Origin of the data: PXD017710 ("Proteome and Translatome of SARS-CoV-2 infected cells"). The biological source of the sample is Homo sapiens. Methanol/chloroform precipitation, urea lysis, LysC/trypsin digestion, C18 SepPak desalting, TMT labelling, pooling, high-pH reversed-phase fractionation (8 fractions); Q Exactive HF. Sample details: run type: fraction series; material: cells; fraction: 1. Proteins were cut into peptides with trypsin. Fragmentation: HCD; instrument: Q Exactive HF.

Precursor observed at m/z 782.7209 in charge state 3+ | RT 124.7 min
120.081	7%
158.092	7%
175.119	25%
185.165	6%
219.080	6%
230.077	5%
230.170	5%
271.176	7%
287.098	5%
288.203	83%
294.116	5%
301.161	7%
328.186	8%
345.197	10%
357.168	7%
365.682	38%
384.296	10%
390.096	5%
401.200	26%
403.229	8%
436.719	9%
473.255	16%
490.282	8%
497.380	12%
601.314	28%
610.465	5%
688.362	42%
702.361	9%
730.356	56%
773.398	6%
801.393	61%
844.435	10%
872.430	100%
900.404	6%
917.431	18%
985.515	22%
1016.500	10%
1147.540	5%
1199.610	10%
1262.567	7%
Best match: [+229.1629]-DQQEAALVDMVNDGVEDLR
Estimated confidence: very strong, 99%
Chemical formula: C94[13C]4H161N26[15N]O37S
Theoretical neutral mass: 2345.1372 Da
Precursor mass error: +1.6 ppm
Cleavages seen: 15 of 18
Protein: Glutathione S-transferase P (GSTP1, P09211)
Location: 83-101
Protein's organism: Homo sapiens
Measured neutral mass: 2345.141 Da
Residues the ladder does not order: N12-D13, G14-E16
Peak identities: 872.430 = b6 | 288.203 = y2 | 801.393 = b5 | 730.356 = b4 | 688.362 = y6 | 601.314 = b3 | 175.119 = y1 | 985.515 = b7 | 917.431 = y8 | 473.255 = b2 | 844.435 = a6 | 1016.500 = y9 | 345.197 = b1 | 1199.610 = b9 | 702.361 = a4 | 403.229 = y3 | 328.186 = LVD internal | 1262.567 = y11 | 158.092 = y1-17 | 271.176 = y2-17 | 773.398 = a5 | 900.404 = y8-17 | 1147.540 = y10 | 287.098 = NDG internal | 230.170 = cleaved tag | 230.077 = ND internal